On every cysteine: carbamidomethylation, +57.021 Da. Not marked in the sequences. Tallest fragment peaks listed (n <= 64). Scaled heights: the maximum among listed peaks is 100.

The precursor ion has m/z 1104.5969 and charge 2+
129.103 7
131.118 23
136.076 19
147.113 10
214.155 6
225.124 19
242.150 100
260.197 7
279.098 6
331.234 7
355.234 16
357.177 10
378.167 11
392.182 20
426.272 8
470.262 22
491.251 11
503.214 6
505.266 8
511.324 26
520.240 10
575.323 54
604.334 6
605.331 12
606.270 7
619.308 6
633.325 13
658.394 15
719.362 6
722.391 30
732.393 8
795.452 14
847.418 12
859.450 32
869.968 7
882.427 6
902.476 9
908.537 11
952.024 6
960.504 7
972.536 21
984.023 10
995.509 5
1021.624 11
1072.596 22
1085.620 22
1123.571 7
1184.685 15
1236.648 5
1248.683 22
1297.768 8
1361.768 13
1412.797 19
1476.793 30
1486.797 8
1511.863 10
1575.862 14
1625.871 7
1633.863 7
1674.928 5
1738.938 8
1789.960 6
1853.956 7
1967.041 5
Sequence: LQLDYVDLYLLHFPM[+15.9949]ALK (confidence 99%)
Molecular formula: C106H162N22O27S
Source protein: Aldo-keto reductase family 1 member C4 (AKR1C4, P17516)
Position in protein: 106-123
Protein's organism: Homo sapiens
Order not shown by the fragments: L1-Q2, P14-M15
Annotation: y1+ = 147.113, y2+ = 260.197, y3+ = 331.234, y5+ = 575.323, y6+ = 722.391, y7+ = 859.450, y8+ = 972.536, y9+ = 1085.620, y10+ = 1248.683, y11+ = 1361.768, y12+ = 1476.793, y13+ = 1575.862, y14+ = 1738.938, y14++ = 869.968, y15+ = 1853.956, y16+ = 1967.041, y16++ = 984.023, b2+ = 242.150, b3+ = 355.234, b4+ = 470.262, b5+ = 633.325, b6+ = 732.393, b7+ = 847.418, b8+ = 960.504, b9+ = 1123.571, b10+ = 1236.648, b12+ = 1486.797, b13+ = 1633.863, y1-H2O+ = 129.103, y5-CH4SO+ = 511.324, y6-CH4SO+ = 658.394, y7-CH4SO+ = 795.452, y8-CH4SO+ = 908.537, y9-CH4SO+ = 1021.624, y10-CH4SO+ = 1184.685, y11-CH4SO+ = 1297.768, y12-CH4SO+ = 1412.797, y13-CH4SO+ = 1511.863, y14-CH4SO+ = 1674.928, y15-CH4SO+ = 1789.960, y16-CH4SO++ = 952.024, b2-NH3+ = 225.124, a2+ = 214.155, a5+ = 605.331, prec-CH4SO++ = 1072.596, int DY = 279.098, int QLD = 357.177, int DYV = 378.167, int LDY = 392.182, int LDYV = 491.251, int DLYL = 505.266, int QLDY = 520.240, immonium Y = 136.076

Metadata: The sample was obtained from Homo sapiens. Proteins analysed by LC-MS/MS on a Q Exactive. The sample: method: Q Exactive, LC-MS/MS. Protease used: trypsin. These are HCD spectra.